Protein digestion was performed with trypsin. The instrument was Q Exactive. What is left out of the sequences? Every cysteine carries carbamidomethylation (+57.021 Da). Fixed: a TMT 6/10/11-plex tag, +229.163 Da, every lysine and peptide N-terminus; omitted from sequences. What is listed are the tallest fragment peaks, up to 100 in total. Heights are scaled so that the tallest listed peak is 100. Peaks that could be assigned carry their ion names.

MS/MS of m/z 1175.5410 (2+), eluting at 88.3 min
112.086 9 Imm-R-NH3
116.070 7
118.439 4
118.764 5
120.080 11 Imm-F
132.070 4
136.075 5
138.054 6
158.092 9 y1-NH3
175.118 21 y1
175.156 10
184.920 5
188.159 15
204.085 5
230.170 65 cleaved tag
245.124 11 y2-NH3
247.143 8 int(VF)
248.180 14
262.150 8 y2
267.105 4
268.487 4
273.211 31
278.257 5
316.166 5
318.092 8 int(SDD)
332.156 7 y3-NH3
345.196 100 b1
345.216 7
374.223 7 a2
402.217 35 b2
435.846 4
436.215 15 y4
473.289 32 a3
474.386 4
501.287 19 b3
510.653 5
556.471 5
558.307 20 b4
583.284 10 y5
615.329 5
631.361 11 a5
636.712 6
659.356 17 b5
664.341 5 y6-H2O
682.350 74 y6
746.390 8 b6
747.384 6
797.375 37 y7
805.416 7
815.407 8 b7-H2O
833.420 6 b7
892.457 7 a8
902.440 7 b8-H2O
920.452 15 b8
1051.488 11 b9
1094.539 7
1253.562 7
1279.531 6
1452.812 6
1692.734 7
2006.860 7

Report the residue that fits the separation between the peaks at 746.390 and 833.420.
Measured gap 87.030 versus residue mass 87.032: a match to serine (S).

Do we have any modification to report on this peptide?
Yes, record deamidation on N1.

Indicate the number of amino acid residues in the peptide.
Length: 22 residues.

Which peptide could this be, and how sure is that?
#1 N[Deamidated]GVGTSSSMGSGVSDDVFSSSR	near certain, 99%

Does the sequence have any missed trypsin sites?
Missed cleavages: none.

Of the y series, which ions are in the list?
y1, y2, y4, y5, y6 and y7.

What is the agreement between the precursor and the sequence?
Against the calculated m/z of 1175.5369, the error is +3.4 ppm.